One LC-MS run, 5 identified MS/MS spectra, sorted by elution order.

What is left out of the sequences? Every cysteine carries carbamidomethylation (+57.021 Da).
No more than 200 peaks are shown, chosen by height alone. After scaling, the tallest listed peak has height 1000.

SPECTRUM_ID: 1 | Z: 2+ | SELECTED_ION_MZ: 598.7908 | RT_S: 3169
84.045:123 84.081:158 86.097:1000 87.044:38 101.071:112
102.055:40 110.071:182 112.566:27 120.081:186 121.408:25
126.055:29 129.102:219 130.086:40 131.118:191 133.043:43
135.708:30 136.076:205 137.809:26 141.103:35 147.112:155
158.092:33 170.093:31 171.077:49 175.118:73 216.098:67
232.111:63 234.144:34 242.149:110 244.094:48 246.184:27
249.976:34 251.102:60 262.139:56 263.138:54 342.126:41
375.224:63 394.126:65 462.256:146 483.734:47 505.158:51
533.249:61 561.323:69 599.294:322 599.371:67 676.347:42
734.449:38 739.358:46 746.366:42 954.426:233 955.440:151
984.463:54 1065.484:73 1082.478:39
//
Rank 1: IQDYDVSLDK as its M+1 isotope, highly likely, 85%
Theoretical neutral mass: 1194.5768 Da
Residues the ladder does not order: I1-Q2, D3-Y4
Fragment assignments: imm. L/I at 86.097 | y1-H2O at 129.102 | imm. Y at 136.076 | imm. K-NH3 at 84.081 | y1 at 147.112 | y4 at 462.256 | imm. Q-NH3 at 84.045 | imm. Q at 101.071 | b2 at 242.149 | y9-NH3 at 1065.484 | y5 at 561.323 | int QD-CO at 216.098 | int DYD at 394.126 | y3 at 375.224 | y2 at 262.139 | int QD at 244.094 | y6 at 676.347 | y1-NH3 at 130.086

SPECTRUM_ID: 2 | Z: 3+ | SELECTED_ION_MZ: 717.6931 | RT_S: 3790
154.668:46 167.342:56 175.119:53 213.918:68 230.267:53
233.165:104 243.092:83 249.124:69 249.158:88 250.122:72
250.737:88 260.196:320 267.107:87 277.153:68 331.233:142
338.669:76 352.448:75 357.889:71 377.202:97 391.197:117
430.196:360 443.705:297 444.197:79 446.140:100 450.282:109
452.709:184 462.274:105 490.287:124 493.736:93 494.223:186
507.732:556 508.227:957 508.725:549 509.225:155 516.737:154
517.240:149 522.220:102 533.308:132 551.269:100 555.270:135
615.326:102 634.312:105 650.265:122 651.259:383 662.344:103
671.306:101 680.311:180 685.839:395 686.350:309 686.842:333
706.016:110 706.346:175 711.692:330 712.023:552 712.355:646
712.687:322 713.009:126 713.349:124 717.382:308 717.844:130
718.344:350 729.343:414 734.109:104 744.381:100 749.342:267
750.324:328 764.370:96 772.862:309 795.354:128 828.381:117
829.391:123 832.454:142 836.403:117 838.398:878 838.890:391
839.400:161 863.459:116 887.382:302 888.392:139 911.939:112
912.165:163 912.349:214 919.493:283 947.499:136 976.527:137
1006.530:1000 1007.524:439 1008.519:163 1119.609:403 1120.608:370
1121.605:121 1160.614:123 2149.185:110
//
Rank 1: QCLHEVHQISSGLEAMALK, almost certain, 99%
Theoretical neutral mass: 2150.0612 Da
Precursor mass error: -1.8 ppm
Residues the ladder does not order: Q1-H7, G12-L13, L18-K19
Fragment assignments: y10 at 1006.530 | b8-NH3 2+ at 508.227 | p-NH3 3+ M+1 at 712.355 | b8-H2O 2+ at 507.732 | p-NH3 3+ at 712.023 | b8-NH3 2+ M+1 at 508.725 | y10 M+1 at 1007.524 | y11 at 1119.609 | b5-NH3 at 651.259 | y11 M+1 at 1120.608 | p-H2O 3+ at 711.692 | b6-NH3 at 750.324 | p-NH3 3+ M+2 at 712.687 | y2 at 260.196 | b7-NH3 at 887.382 | b7-H2O 2+ at 443.705 | y9 at 919.493 | b6-H2O at 749.342 | b7 2+ at 452.709 | b12-NH3 2+ at 680.311 | y10 M+2 at 1008.519 | b8-NH3 2+ M+2 at 509.225 | b8 2+ at 516.737 | b8 2+ M+1 at 517.240 | y8 at 832.454 | y3 at 331.233 | b7-NH3 M+1 at 888.392 | y5 at 533.308 | b5-H2O at 650.265 | y11 M+2 at 1121.605 | b15-H2O 2+ at 836.403 | y4 at 462.274 | y6 at 662.344 | b4-NH3 at 522.220 | y12-H2O 2+ at 615.326 | int HE at 267.107 | b7-NH3 2+ at 444.197

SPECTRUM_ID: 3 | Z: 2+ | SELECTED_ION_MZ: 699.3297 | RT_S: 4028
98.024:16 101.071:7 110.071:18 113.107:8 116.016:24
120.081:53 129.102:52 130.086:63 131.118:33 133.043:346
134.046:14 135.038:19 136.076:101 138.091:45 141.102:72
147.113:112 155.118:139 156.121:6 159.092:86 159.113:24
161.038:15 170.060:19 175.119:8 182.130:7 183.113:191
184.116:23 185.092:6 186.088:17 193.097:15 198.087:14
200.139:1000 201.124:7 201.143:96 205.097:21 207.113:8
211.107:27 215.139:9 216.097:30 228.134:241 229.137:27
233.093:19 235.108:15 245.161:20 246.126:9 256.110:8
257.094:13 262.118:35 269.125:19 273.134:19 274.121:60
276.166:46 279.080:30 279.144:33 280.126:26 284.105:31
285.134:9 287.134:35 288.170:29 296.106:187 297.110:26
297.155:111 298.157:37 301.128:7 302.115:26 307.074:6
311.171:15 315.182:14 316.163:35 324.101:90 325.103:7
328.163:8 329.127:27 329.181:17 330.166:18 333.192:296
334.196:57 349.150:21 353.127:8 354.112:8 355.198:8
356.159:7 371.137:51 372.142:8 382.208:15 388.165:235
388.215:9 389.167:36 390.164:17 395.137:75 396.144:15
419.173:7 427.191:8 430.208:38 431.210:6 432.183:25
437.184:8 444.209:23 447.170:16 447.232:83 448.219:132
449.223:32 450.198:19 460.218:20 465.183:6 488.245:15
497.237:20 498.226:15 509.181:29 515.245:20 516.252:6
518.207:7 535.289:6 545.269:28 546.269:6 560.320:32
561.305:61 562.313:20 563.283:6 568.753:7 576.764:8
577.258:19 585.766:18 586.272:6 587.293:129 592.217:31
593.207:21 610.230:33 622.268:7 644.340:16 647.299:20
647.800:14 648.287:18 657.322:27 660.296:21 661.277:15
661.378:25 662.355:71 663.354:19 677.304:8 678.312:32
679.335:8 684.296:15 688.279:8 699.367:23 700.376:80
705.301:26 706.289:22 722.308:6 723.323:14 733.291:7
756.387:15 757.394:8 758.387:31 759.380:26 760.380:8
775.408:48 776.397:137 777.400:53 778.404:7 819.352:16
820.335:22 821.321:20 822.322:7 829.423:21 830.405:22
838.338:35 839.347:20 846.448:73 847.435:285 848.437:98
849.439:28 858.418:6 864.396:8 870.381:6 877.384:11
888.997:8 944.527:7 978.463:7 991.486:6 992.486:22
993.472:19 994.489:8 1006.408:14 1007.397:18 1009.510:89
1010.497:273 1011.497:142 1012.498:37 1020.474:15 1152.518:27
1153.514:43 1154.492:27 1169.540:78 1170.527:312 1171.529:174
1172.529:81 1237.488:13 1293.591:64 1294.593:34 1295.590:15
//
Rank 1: NLCYANTIN[Deamidated]WK, highly likely, 85% or NLCYAN[Deamidated]TINWK, less likely, 10%
Theoretical neutral mass: 1396.6445 Da
Precursor mass error: +0.2 ppm
Residues the ladder does not order: N1-L2
Fragment assignments (best match): a2 at 200.139 | imm. C(cam) at 133.043 | y9 at 1170.527 | y2 at 333.192 | y7 at 847.435 | y8 at 1010.497 | b2 at 228.134 | b3 at 388.165 | int CY-CO at 296.106 | y9 M+1 at 1171.529 | y8 M+1 at 1011.497 | y6 at 776.397 | y3 at 448.219 | y1 at 147.113 | imm. Y at 136.076 | y7 M+1 at 848.437 | a2 M+1 at 201.143 | int CY at 324.101 | imm. W at 159.092 | y9 M+2 at 1172.529 | int CYA at 395.137 | y5 at 662.355 | y1-NH3 at 130.086 | y4 at 561.305 | int LC at 274.121 | y2 M+1 at 334.196 | y6 M+1 at 777.400 | y1-H2O at 129.102 | b3-NH3 at 371.137 | y9-NH3 at 1153.514 | y3-H2O at 430.208 | y8 M+2 at 1012.498 | b3 M+1 at 389.167 | int ANT at 287.134 | y2-NH3 at 316.163 | y3 M+1 at 449.223 | y6-H2O at 758.387 | int NT at 216.097 | int CYAN at 509.181 | y7 M+2 at 849.439 | b2-NH3 at 211.107 | y9-H2O at 1152.518 | b2 M+1 at 229.137 | int N[Deamidated]W at 302.115 | int CY-CO M+1 at 297.110 | int NTIN[Deamidated] at 444.209 | b7-NH3 at 820.335 | y8-H2O at 992.486 | y7-NH3 at 830.405 | y7-H2O at 829.423 | int YAN at 349.150 | y8-NH3 2+ at 497.237 | y4 M+1 at 562.313 | y9-NH3 2+ at 577.258 | y8-NH3 at 993.472 | int ANT-H2O at 269.125 | int YANT at 450.198 | y5 M+1 at 663.354 | y9 2+ at 585.766 | int TIN[Deamidated] at 330.166 | int NTI at 329.181 | int AN at 186.088 | y5-H2O at 644.340 | b7-H2O at 819.352 | int CYA M+1 at 396.144 | int NTI-H2O at 311.171 | int YA at 235.108 | imm. C(cam) M+1 at 134.046 | y2-H2O at 315.182 | int NT-H2O at 198.087 | int LC-CO at 246.126 | int TI at 215.139 | int YA-CO at 207.113 | int LCY at 437.184 | y9-H2O 2+ at 576.764 | b3-NH3 M+1 at 372.142 | int CY M+1 at 325.103 | y6 M+2 at 778.404 | b5 at 622.268 | y9 2+ M+1 at 586.272 | y3-H2O M+1 at 431.210

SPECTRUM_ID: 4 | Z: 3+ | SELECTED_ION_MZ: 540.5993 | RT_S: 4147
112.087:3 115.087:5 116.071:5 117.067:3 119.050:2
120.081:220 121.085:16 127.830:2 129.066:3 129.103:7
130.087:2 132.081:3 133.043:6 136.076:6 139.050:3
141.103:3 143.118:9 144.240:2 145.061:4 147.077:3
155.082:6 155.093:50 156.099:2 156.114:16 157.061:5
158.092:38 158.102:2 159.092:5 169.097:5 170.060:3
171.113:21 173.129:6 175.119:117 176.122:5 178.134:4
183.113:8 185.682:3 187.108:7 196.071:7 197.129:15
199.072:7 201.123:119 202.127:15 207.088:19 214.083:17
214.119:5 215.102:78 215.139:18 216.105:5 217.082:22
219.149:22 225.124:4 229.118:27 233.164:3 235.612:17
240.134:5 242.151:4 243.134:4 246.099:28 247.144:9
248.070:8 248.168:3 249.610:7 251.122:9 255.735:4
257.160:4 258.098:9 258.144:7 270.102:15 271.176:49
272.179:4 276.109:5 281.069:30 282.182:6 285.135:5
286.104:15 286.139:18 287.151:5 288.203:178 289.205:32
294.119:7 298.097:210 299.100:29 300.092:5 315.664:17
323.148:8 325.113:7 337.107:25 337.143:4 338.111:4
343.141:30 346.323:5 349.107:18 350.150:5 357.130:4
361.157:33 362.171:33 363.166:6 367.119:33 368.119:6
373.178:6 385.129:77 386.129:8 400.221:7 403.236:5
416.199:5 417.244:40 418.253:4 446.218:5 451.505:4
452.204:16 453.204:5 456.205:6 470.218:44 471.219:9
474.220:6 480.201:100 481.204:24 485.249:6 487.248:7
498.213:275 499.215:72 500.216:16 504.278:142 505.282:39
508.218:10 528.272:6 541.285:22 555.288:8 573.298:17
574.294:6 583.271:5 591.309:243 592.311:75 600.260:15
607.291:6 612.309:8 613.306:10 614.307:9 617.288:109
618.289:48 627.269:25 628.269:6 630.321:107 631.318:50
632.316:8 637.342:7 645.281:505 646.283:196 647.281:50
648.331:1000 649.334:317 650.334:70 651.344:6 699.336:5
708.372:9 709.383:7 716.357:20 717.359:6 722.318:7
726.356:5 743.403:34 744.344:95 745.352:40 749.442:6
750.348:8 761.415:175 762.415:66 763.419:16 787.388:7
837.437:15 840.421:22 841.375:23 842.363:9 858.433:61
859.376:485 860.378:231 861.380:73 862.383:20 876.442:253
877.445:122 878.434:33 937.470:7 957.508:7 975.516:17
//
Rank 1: HCSLFVDLGSSELR, almost certain, 99%
Theoretical neutral mass: 1618.7773 Da
Precursor mass error: -0.8 ppm
Residues the ladder does not order: H1-C2
Fragment assignments: y6 at 648.331 | b5 at 645.281 | b7 at 859.376 | y6 M+1 at 649.334 | b4 at 498.213 | y8 at 876.442 | y5 at 591.309 | b7 M+1 at 860.378 | imm. F at 120.081 | b2 at 298.097 | b5 M+1 at 646.283 | y2 at 288.203 | y7 at 761.415 | y4 at 504.278 | y8 M+1 at 877.445 | int SL at 201.123 | y1 at 175.119 | a5 at 617.288 | y6-H2O at 630.321 | b4-H2O at 480.201 | b6 at 744.344 | int VD at 215.102 | b3 at 385.129 | y5 M+1 at 592.311 | b7 M+2 at 861.380 | b4 M+1 at 499.215 | y6 M+2 at 650.334 | y7 M+1 at 762.415 | y8-H2O at 858.433 | b5 M+2 at 647.281 | y2-NH3 at 271.176 | a5 M+1 at 618.289 | a4 at 470.218 | y3 at 417.244 | b6 M+1 at 745.352 | y4 M+1 at 505.282 | y1-NH3 at 158.092 | y7-H2O at 743.403 | int CSL at 361.157 | b3-H2O at 367.119 | int FVD at 362.171 | y2 M+1 at 289.205 | int CSL-H2O at 343.141 | b2 M+1 at 299.100 | int DL at 229.118 | b5-H2O at 627.269 | b4-H2O M+1 at 481.204 | int SE at 217.082 | int FV-CO at 219.149 | int LG at 171.113 | b7 M+3 at 862.383 | a6 at 716.357 | int EL-CO at 215.139 | int DLG at 286.139 | y9 at 975.516 | y6-H2O 2+ at 315.664 | y5-H2O at 573.298 | imm. F M+1 at 121.085 | y7 M+2 at 763.419 | b4 M+2 at 500.216 | a2 at 270.102 | int SL M+1 at 202.127 | a4 M+1 at 471.219 | int FV at 247.144 | int LG-CO at 143.118 | int CS at 248.070 | b3 M+1 at 386.129 | b5 2+ at 323.148 | int SL-H2O at 183.113 | int LGS at 258.144 | int VD-CO at 187.108 | b4 2+ at 249.610 | y4-NH3 at 487.248 | y3-NH3 at 400.221 | y9-H2O at 957.508 | int SE-H2O at 199.072 | b5-H2O M+1 at 628.269 | int SL-CO at 173.129 | b3-H2O M+1 at 368.119 | imm. C(cam) at 133.043 | a6 M+1 at 717.359 | int VD M+1 at 216.105 | y5-H2O 2+ at 287.151 | int LGS-H2O at 240.134 | y1 M+1 at 176.122 | int EL-H2O at 225.124 | int GS at 145.061 | y2-NH3 M+1 at 272.179 | int EL at 243.134 | a3 at 357.130 | int GS-CO at 117.067 | imm. R-NH3 at 112.087

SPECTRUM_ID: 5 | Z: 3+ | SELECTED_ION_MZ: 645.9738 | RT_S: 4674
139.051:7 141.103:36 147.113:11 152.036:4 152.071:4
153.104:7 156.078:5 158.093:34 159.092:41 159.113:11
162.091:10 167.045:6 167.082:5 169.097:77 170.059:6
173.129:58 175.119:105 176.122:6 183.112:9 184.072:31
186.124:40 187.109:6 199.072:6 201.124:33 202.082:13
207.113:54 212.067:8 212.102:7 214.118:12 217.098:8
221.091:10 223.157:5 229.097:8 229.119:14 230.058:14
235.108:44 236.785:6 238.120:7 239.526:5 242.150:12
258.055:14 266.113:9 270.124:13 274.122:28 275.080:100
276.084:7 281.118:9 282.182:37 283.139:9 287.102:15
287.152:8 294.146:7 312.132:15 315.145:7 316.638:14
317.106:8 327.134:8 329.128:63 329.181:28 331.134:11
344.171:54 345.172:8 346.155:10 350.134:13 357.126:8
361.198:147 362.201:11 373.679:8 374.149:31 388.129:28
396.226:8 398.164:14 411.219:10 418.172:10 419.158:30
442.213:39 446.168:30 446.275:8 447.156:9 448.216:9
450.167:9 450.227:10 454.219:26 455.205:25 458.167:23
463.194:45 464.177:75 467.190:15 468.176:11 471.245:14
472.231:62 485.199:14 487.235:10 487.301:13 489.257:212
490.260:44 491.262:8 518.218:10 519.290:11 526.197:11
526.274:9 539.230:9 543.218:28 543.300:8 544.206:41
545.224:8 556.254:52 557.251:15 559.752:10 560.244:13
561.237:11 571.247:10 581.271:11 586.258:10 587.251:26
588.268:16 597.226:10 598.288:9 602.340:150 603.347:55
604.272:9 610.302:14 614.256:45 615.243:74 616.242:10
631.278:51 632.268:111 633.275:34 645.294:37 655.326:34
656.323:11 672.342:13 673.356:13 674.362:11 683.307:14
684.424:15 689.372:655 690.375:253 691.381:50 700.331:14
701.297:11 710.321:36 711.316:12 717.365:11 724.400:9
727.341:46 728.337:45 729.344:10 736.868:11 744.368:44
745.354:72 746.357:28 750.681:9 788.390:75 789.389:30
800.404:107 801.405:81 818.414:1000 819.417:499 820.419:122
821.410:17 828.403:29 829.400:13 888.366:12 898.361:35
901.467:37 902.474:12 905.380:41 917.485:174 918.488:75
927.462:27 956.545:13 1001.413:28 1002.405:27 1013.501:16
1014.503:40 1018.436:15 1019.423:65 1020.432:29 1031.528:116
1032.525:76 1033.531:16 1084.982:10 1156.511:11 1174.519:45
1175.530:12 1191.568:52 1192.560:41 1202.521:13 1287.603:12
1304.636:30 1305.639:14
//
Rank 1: FSN[Deamidated]NPALCNVESIQWR, highly likely, 90% or FSNN[Deamidated]PALCNVESIQWR, less likely, 5%
Theoretical neutral mass: 1934.8945 Da
Precursor mass error: +2.6 ppm
Residues the ladder does not order: F1-S2
Fragment assignments (best match): y6 at 818.414 | y5 at 689.372 | y6 M+1 at 819.417 | y5 M+1 at 690.375 | y3 at 489.257 | y7 at 917.485 | y4 at 602.340 | y2 at 361.198 | y6 M+2 at 820.419 | y8 at 1031.528 | b6 at 632.268 | y6-H2O at 800.404 | y1 at 175.119 | int CN at 275.080 | y6-H2O M+1 at 801.405 | int PA at 169.097 | y8 M+1 at 1032.525 | b4 at 464.177 | y7 M+1 at 918.488 | b6-NH3 at 615.243 | b7 at 745.354 | b9 at 1019.423 | y3-NH3 at 472.231 | int SI-CO at 173.129 | y4 M+1 at 603.347 | a2 at 207.113 | y2-NH3 at 344.171 | y9 at 1191.568 | int PALCN at 556.254 | y5 M+2 at 691.381 | b7-H2O at 727.341 | y9-NH3 at 1174.519 | b6-H2O at 614.256 | b2 at 235.108 | y3 M+1 at 490.260 | b5-NH3 at 544.206 | imm. W at 159.092 | b8 at 905.380 | int NV-CO at 186.124 | y8-NH3 at 1014.503 | int PALC at 442.213 | int PAL at 282.182 | int PA-CO at 141.103 | y1-NH3 at 158.093 | b6 M+1 at 633.275 | int PALCNV at 655.326 | int SI at 201.124 | int CNV at 374.149 | b4-H2O at 446.168 | y10 at 1304.636 | b9 M+1 at 1020.432 | b9-H2O at 1001.413 | b7 M+1 at 746.357 | int LC at 274.122 | b5-H2O at 543.218 | int SIQ at 329.181 | y8 M+2 at 1033.531 | y3-H2O at 471.245 | y10 M+1 at 1305.639 | int VE at 229.119 | int N[Deamidated]NPA at 398.164 | b3 at 350.134 | y5-NH3 at 672.342 | y10-NH3 at 1287.603 | int IQ at 242.150 | y9-NH3 M+1 at 1175.530 | int NV at 214.118 | y2 M+1 at 362.201 | b5 at 561.237 | y12 2+ at 736.868 | int PALCNV M+1 at 656.323 | b6-NH3 M+1 at 616.242 | int LCNV at 487.235 | a6 at 604.272 | b4-NH3 at 447.156 | int NPA at 283.139 | int SI-H2O at 183.112 | b2-H2O at 217.098 | int NPAL at 396.226 | int QW-CO at 287.152 | y3 M+2 at 491.262 | y2-NH3 M+1 at 345.172 | int NP at 212.102 | int CN M+1 at 276.084 | int QW at 315.145 | y1 M+1 at 176.122

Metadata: This one is from Homo sapiens. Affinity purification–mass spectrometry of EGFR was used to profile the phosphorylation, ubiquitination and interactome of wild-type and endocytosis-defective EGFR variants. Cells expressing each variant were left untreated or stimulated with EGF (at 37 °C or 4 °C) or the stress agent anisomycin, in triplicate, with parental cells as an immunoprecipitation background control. The sample: material: cells; genotype: EGFR T1041A; extract: EGFR immunoprecipitate; method: AP-MS, Q Exactive. The peptides come from proteins digested with trypsin. The fragments were produced by HCD.